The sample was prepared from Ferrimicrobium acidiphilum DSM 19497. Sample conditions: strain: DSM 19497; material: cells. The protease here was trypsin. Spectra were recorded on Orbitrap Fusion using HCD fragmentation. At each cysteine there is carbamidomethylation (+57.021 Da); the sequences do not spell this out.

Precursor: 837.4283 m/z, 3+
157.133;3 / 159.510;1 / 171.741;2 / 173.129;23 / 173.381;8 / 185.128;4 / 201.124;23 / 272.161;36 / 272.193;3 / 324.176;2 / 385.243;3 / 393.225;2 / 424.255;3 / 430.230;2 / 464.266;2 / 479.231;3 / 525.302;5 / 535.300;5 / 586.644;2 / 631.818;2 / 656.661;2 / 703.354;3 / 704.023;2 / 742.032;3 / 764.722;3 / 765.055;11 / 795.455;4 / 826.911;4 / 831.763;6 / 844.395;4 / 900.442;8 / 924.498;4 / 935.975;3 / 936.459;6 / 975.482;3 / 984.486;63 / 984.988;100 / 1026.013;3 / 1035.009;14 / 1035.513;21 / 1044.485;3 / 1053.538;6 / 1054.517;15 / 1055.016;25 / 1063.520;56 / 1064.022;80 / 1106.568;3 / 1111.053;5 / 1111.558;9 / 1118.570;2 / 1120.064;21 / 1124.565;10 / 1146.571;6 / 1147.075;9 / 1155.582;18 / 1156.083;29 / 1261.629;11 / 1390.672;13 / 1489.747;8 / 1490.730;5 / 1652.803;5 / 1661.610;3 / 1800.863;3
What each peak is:
393.225  y3 +FAR
464.266  y4 +A
535.300  y5 +A
795.455  y7 +FL
924.498  y8 +E
1053.538  y9 +E
1124.565  y10 +A
1261.629  y11 +H
1390.672  y12 +E
1489.747  y13 +V
1652.803  y14 +Y
826.911  y14++
900.442  y15++ +F
984.486  y17++ +PA
1035.009  y18++ +T
1063.520  y19++ +G
1120.064  y20++ +L
1155.582  y21++ +A
201.124  b2 +SL
272.161  b3 +A
385.243  b4 +L
1106.568  y10-H2O
975.482  y17-H2O++
1026.013  y18-H2O++
1054.517  y19-H2O++
1055.016  y19-NH3++
1111.053  y20-H2O++
1111.558  y20-NH3++
1146.571  y21-H2O++
1147.075  y21-NH3++
424.255  b5-H2O
525.302  b6-H2O
173.129  a2
831.763  prec-NH3+++
157.133  internal-LA-CO
185.128  internal-LA
479.231  internal-PAFY
984.988  y17++ isotope
1035.513  y18++ isotope
1064.022  y19++ isotope
1156.083  y21++ isotope
Best match: SLALGTPAFYVEHAEEFLAAFAR [0.99]
PTMs: none
Calculated mass: 2509.2642 Da
Precursor error: -0.4 ppm
Explained intensity: 90%
Protein: Imidazoleglycerol-phosphate dehydratase (hisB, A0A0D8FRP1)
Location: 123-145
Species: Ferrimicrobium acidiphilum
Observed mass: 2509.263 Da
Residues the ladder does not order: S1-L2, P7-A8, F17-L18, F21-R23